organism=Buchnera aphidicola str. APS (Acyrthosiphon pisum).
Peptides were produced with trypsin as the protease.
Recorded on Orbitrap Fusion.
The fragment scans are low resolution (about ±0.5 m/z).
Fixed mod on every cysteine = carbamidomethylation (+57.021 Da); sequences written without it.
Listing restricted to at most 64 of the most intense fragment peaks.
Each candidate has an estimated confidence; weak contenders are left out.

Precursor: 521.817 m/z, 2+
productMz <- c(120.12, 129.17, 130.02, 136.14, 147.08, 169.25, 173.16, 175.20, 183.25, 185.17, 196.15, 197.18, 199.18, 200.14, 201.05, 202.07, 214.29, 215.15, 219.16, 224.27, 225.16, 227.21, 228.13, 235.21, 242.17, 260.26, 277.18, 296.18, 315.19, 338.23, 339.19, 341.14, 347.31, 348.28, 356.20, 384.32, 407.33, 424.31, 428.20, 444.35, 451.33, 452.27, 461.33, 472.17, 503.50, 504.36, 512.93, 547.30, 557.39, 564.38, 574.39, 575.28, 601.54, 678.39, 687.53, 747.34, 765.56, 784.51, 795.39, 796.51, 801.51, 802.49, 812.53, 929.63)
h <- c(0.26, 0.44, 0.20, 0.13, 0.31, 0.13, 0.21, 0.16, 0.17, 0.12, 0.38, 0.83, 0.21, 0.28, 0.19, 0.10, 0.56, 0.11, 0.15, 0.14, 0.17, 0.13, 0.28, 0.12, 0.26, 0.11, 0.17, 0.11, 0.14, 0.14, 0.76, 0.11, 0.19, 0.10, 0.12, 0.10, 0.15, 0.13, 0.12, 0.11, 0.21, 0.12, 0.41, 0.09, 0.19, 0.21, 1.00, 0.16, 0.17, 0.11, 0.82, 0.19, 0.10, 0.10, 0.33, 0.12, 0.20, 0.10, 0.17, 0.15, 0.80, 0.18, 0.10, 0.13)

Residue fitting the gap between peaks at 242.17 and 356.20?
The residue mass of asparagine (N) is 114.04, which matches the gap of 114.03.

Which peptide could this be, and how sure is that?
QINILNSLK
Probability correct: 99%

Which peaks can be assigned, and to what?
{"129.17": "y1-H2O", "147.08": "y1", "214.29": "a2", "224.27": "b2-H2O", "225.16": "b2-NH3", "242.17": "b2", "260.26": "y2", "338.23": "b3-H2O", "339.19": "b3-NH3", "347.31": "y3", "356.20": "b3", "451.33": "b4-H2O", "461.33": "y4", "512.93": "parent-H2O++", "557.39": "y5-NH3", "564.38": "b5-H2O", "574.39": "y5", "575.28": "y5 isotope", "678.39": "b6-H2O", "687.53": "y6", "784.51": "y7-NH3", "801.51": "y7", "802.49": "y7 isotope"}

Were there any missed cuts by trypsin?
Zero missed sites.

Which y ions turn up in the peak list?
y1, y2, y3, y4, y5, y6 and y7.